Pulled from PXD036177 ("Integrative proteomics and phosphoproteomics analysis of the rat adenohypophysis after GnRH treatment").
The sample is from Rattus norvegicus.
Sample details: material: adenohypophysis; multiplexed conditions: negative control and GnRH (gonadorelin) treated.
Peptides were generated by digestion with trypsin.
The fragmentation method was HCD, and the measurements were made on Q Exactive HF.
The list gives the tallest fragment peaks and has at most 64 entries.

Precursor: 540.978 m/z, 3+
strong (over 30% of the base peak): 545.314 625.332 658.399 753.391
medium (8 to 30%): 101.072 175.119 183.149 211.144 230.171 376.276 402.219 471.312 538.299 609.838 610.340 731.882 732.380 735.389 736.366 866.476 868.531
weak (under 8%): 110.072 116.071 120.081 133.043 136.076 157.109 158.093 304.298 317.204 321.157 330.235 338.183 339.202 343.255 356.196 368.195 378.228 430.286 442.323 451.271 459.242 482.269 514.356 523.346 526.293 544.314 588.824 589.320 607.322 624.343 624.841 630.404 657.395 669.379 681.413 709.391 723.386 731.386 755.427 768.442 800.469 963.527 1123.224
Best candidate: (tmt)-SIDLPIQSSLYR (prob. 0.99)
PTMs: a TMT 6/10/11-plex tag on the N-terminus
Matched intensity: 67%
From protein: Heat shock 70 kDa protein 4L (Hspa4l, F7F2F3)
Protein positions: 758-769
Organism: Rattus norvegicus
Order not shown by the fragments: none
Fragment assignments: y1 = 175.12; y2 = 338.18; y3 = 451.27; y4 = 538.30; y5 = 625.33; y6 = 753.39; y7 = 866.48; y8 = 963.53; y8++ = 482.27; b1 = 317.20; b2 = 430.29; b3 = 545.31; b4 = 658.40; b6 = 868.53; y1-H2O = 157.11; y1-NH3 = 158.09; y2-NH3 = 321.16; y5-H2O = 607.32; y6-NH3 = 736.37; y6-H2O++ = 368.20; a4 = 630.40; LP-CO internal = 183.15; LP internal = 211.14; PIQ internal = 339.20; Imm-Q = 101.07; Imm-Y = 136.08; intact tag = 230.17